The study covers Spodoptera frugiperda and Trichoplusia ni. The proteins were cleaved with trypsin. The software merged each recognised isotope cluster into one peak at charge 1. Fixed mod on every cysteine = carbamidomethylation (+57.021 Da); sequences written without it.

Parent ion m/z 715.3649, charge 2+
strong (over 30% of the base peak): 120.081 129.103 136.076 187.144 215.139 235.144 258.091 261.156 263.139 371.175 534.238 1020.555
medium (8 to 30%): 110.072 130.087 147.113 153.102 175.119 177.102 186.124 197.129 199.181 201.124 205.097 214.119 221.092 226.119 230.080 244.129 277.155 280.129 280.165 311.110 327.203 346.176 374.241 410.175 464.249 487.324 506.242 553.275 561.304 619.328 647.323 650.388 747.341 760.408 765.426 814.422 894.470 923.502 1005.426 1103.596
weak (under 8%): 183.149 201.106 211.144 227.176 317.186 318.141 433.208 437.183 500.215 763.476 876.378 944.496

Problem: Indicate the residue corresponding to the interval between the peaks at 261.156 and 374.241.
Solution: The gap is 113.085, which matches leucine or isoleucine (L/I), residue mass 113.084.

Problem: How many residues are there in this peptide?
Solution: 11 amino acid residues.

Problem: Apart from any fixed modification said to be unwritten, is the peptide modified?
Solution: Yes. Present: oxidation on M3.

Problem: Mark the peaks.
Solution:
| m/z | ion |
|---|---|
| 129.103 | y1-H2O |
| 130.087 | y1-NH3 |
| 136.076 | Y immonium |
| 147.113 | y1 |
| 235.144 | a2 |
| 244.129 | y2-NH3 |
| 261.156 | y2 |
| 263.139 | b2 |
| 317.186 | y5-NH3^2 |
| 346.176 | b3-CH4SO |
| 371.175 | int(PCI) |
| 374.241 | y3 |
| 410.175 | b3 |
| 437.183 | int(CIY) |
| 487.324 | y4 |
| 534.238 | int(PCIY) |
| 647.323 | int(PCIYL) |
| 650.388 | y5 |
| 760.408 | int(PCIYLL) |
| 763.476 | y6 |
| 923.502 | y7 |
| 1020.555 | y8 |
| 1103.596 | y9-CH4SO |

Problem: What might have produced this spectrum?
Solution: VYM(+15.99)PCIYLLNK 0.99

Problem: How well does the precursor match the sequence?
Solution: m/z (calc) = 715.3645; error = +0.5 ppm.

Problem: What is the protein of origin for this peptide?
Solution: GTP-binding protein 128up (LOC118269447, A0A2H1W811, Spodoptera frugiperda), residues 238 to 248; number of other genes with the same peptide: 1.

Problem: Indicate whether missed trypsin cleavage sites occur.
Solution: Missed sites: 0.